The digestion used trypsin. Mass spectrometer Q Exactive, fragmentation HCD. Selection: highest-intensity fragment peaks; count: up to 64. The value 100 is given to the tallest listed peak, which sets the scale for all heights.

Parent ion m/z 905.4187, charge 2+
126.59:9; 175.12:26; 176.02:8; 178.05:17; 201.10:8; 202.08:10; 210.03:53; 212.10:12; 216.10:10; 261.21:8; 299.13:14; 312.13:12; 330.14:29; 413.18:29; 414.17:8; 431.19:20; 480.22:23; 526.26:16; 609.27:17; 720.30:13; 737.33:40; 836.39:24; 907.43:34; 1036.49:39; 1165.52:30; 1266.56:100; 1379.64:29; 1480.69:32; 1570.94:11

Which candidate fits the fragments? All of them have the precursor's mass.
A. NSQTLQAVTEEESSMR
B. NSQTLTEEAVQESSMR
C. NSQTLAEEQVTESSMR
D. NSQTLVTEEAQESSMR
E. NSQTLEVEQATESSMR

B, sequence NSQTLTEEAVQESSMR. Matches among the b and y ions: 9 for A, 13 for B, 9 for C, 10 for D and 9 for E.

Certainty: very high
Ion assignments: y1 175.12, b2 202.08, internal SQ 216.10, b3-H2O 312.13, b3 330.14, b4-H2O 413.18, b4-NH3 414.17, b4 431.19, y4 480.22, b5-H2O 526.26, y5 609.27, y6-NH3 720.30, y6 737.33, y7 836.39, y8 907.43, y10 1165.52, y11 1266.56, y12 1379.64, y13 1480.69